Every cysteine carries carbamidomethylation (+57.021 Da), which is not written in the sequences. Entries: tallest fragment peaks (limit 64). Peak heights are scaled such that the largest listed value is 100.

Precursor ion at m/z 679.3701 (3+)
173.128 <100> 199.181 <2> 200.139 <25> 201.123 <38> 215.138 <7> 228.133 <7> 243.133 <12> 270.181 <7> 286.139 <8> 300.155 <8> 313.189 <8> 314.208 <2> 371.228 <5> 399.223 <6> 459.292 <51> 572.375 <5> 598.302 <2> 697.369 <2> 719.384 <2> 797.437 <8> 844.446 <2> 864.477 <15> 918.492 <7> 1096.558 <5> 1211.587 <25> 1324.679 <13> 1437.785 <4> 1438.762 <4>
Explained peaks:
a2 173.128
b2 201.123
internal LE-CO 215.138
internal LE 243.133
internal GVL 270.181
internal EGV 286.139
internal LEG 300.155
internal PSK 313.189
b3 314.208
internal LEGV 399.223
y4 459.292
y5 572.375
y12^2+ 719.384
y14^2+ 797.437
y7 864.477
y16^2+ 918.492
y9 1096.558
y10 1211.587
y11 1324.679
Possible identities:
* SILEGVLLDTMYEIPSKK (near certain, 99%)
Formula: C92H154N20O29S; Calculated monoisotopic mass: 2035.0911 Da; Intensity explained: 86%; Bonds covered: 10 of 17; Protein match: ATP-dependent Clp protease ATP-binding subunit ClpX (clpX, Q88KI9); Order not shown by the fragments: S1-I2, G5-V6, T10-M11, Y12-E13, P15-K18

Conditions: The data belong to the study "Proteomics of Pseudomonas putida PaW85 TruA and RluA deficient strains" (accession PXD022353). Taxonomy: Pseudomonas putida KT2440. Proteolytic enzyme: trypsin. Acquisition was done on LTQ Orbitrap XL.